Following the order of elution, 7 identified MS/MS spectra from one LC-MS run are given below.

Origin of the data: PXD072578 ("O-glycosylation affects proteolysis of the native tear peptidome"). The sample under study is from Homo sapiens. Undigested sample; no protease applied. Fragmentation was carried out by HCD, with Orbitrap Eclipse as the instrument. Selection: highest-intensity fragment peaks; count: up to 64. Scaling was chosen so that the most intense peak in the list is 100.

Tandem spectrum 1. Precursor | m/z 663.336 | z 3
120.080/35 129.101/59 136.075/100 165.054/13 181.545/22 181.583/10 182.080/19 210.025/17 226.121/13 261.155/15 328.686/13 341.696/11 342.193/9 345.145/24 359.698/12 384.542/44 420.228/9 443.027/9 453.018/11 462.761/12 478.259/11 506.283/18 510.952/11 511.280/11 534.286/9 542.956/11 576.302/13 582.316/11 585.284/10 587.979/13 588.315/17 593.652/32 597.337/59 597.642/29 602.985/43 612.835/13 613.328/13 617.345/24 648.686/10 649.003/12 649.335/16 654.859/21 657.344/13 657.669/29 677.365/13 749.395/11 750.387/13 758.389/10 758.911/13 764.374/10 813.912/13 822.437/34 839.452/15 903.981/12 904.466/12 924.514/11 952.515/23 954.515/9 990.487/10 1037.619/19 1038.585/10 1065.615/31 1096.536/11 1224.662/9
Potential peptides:
- FARNKTTYNKKYQYY (99%)
Formula: C93H134N24O25 | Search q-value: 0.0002 | Organism: Homo sapiens | Stretches of unproven order: F1-N4, Y8-N9, K11-Q13
Peak assignments: 120.080 immonium F, 136.075 immonium Y, 182.080 y(1), 345.145 y(2), 359.698 b(6)^2, 585.284 y(8)^2, 612.835 b(10)^2, 617.345 b(5), 657.344 p-18^3, 657.669 p-17^3, 749.395 b(12)-18^2, 750.387 y(11)^2, 764.374 y(5), 813.912 b(13)-17^2, 822.437 b(13)^2, 903.981 b(14)^2, 1096.536 b(9), 1224.662 b(10)

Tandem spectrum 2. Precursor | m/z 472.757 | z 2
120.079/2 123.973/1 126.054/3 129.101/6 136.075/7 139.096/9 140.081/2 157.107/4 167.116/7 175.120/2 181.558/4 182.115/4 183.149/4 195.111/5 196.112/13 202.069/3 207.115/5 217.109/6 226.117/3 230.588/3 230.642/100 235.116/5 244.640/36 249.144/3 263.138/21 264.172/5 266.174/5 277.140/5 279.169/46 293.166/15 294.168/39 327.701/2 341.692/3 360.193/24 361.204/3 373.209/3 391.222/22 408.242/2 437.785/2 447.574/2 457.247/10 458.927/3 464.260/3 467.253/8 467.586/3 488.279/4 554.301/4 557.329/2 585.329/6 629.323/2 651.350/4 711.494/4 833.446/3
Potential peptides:
- RHPPPPPF (99%)
Formula: C46H65N13O9 | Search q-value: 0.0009 | Organism: Homo sapiens | Stretches of unproven order: R1-H2, P7-F8
Peak assignments: 120.079 immonium F, 195.111 int PP, 244.640 b(4)^2, 263.138 y(2), 266.174 a(2), 277.140 b(2)-17, 293.166 b(5)^2, 294.168 b(2), 341.692 b(6)^2, 360.193 y(3), 373.209 b(3)-18, 391.222 b(3), 457.247 y(4), 488.279 b(4), 554.301 y(5), 557.329 a(5), 585.329 b(5), 651.350 y(6)

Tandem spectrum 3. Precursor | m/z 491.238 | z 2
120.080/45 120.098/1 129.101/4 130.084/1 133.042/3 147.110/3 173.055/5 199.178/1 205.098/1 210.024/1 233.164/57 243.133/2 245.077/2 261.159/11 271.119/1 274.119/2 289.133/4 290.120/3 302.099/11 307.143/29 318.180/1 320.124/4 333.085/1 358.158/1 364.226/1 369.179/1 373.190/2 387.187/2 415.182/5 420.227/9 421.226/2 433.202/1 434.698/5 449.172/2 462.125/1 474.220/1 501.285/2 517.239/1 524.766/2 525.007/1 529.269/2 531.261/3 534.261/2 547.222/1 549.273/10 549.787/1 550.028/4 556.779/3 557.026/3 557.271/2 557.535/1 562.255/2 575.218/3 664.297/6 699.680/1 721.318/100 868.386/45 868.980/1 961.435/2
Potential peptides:
- LFGDELC(cam)K (99%)
Formula: C43H68N10O14S | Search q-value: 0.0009 | Organism: Bos taurus | Stretches of unproven order: C7-K8
Peak assignments: 120.080 immonium F, 129.101 y(1)-18, 130.084 y(1)-17, 133.042 immonium C(cam), 173.055 int GD, 205.098 int FG, 233.164 a(2), 243.133 int EL, 245.077 int DE, 261.159 b(2), 274.119 int LC(cam), 289.133 y(2)-18, 290.120 y(2)-17, 302.099 int GDE, 307.143 y(2), 318.180 b(3), 320.124 int FGD, 358.158 int DEL, 415.182 int GDEL, 420.227 y(3), 433.202 b(4), 434.698 y(7)^2, 531.261 y(4)-18, 549.273 y(4), 562.255 b(5), 664.297 y(5), 721.318 y(6), 868.386 y(7)

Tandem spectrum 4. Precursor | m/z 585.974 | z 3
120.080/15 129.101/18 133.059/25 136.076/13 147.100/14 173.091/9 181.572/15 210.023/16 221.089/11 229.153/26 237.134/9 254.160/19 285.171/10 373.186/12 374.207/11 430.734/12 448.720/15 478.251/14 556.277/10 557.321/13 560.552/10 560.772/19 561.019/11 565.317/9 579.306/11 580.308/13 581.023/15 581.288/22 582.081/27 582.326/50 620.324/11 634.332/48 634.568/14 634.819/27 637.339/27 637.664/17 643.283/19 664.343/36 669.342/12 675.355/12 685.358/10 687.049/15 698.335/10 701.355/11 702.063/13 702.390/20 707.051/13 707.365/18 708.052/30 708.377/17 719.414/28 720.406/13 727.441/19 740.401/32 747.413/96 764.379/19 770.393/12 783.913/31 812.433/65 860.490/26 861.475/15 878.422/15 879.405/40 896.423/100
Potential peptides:
- RPPPEGLLPRPPGDSGN (99%)
Formula: C76H122N24O24 | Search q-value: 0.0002 | Organism: Homo sapiens | Stretches of unproven order: R1-P2, P3-G6, P9-R10, P11-D14
Peak assignments: 133.059 y(1), 237.134 b(2)-17, 254.160 b(2), 374.207 b(7)^2, 448.720 y(9)^2, 557.321 b(10)^2, 580.308 p-17^3, 634.332 b(6), 719.414 a(7), 740.401 b(14)^2, 747.413 b(7), 783.913 b(15)^2, 812.433 b(16)^2, 860.490 b(8), 878.422 y(9)-18, 879.405 y(9)-17, 896.423 y(9)

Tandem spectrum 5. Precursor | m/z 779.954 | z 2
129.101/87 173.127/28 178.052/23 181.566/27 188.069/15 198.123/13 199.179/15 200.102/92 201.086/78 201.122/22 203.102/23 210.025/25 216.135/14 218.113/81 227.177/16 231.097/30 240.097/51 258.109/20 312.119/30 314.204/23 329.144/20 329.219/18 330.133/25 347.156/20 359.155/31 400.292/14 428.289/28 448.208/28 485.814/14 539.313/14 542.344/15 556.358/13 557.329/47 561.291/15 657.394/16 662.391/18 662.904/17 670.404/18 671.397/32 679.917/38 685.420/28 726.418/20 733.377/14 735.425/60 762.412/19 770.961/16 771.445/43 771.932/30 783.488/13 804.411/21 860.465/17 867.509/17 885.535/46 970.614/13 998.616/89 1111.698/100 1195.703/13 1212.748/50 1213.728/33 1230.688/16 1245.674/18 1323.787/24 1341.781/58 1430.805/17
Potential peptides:
- KSIVEKSILLTEQA (99%)
Formula: C69H123N17O23 | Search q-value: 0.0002 | Organism: Homo sapiens | Stretches of unproven order: S7-I8
Peak assignments: 173.127 int SI-28, 198.123 b(2)-18, 199.179 int IL-28, 200.102 y(2)-18, 201.086 y(2)-17, 201.122 int SI, 203.102 int TE-28, 216.135 b(2), 218.113 y(2), 227.177 int IL, 231.097 int TE, 240.097 int EQ-18, 258.109 int EQ, 314.204 int SIL, 329.144 y(3)-18, 329.219 b(3), 330.133 y(3)-17, 347.156 y(3), 359.155 int TEQ, 400.292 a(4), 428.289 b(4), 448.208 y(4), 539.313 b(5)-18, 556.358 b(10)^2, 557.329 b(5), 561.291 y(5), 662.391 b(12)-18^2, 671.397 b(12)^2, 685.420 b(6), 726.418 b(13)-18^2, 735.425 b(13)^2, 770.961 p-18^2, 771.445 p-17^2, 885.535 b(8), 998.616 b(9), 1111.698 b(10), 1212.748 b(11), 1230.688 y(11), 1323.787 b(12)-18, 1341.781 b(12), 1430.805 y(13)

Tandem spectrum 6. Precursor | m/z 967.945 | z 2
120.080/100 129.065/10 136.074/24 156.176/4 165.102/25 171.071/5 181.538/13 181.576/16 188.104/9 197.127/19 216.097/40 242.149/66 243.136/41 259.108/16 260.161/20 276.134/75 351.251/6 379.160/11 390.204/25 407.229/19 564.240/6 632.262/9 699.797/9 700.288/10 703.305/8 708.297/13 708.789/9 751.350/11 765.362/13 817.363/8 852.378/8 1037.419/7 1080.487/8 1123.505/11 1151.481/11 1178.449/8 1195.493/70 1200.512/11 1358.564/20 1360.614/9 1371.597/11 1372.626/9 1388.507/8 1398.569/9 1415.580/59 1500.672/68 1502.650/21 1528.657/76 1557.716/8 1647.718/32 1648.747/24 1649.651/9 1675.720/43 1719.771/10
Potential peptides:
- TNYNAGDRSTDYGIFQI (99%)
Formula: C84H123N23O30 | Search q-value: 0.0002 | Organism: Homo sapiens | Stretches of unproven order: T1-N2, N4-A5, G6-T10, Q16-I17
Peak assignments: 120.080 immonium F, 129.065 int AG, 136.074 immonium Y, 188.104 a(2), 216.097 b(2), 242.149 y(2)-18, 243.136 y(2)-17, 260.161 y(2), 276.134 int FQ, 379.160 b(3), 390.204 y(3)-17, 407.229 y(3), 564.240 b(5), 708.297 b(13)^2, 1080.487 b(10), 1178.449 b(11)-17, 1195.493 b(11), 1358.564 b(12), 1398.569 b(13)-17, 1415.580 b(13), 1500.672 a(14), 1528.657 b(14), 1675.720 b(15), 1719.771 y(15)

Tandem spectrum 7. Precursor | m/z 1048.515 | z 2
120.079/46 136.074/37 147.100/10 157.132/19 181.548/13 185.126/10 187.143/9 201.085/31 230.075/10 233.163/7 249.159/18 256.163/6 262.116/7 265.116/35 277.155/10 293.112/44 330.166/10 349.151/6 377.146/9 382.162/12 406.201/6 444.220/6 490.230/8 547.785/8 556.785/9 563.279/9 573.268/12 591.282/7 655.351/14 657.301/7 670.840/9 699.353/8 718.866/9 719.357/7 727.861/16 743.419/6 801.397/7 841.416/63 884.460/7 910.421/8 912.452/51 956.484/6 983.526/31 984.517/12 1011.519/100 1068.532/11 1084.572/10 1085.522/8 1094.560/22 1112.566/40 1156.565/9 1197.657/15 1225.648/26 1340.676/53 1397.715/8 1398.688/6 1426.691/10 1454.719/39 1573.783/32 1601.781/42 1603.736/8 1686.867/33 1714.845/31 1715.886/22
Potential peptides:
- AIAENRADAVTLDGGFIYEA (99%)
Formula: C92H142N24O32 | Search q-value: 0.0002 | Organism: Homo sapiens | Stretches of unproven order: A1-I2, E4-R6, A7-D8, Y18-A20
Peak assignments: 120.079 immonium F, 136.074 immonium Y, 157.132 a(2), 185.126 b(2), 201.085 y(2)-18, 230.075 int DGG, 249.159 int IY-28, 256.163 b(3), 262.116 int GGF, 265.116 int YE-28, 277.155 int IY, 293.112 int YE, 330.166 int TLD, 377.146 int DGGF, 382.162 y(3), 547.785 b(11)-18^2, 556.785 b(11)^2, 655.351 b(6), 670.840 b(13)^2, 699.353 b(14)^2, 718.866 b(15)-18^2, 719.357 b(15)-17^2, 727.861 b(15)^2, 801.397 b(16)^2, 841.416 b(8), 884.460 a(9), 912.452 b(9), 983.526 a(10), 1011.519 b(10), 1084.572 a(11), 1085.522 y(10), 1094.560 b(11)-18, 1112.566 b(11), 1197.657 a(12), 1225.648 b(12), 1340.676 b(13), 1397.715 b(14), 1454.719 b(15), 1573.783 a(16), 1601.781 b(16)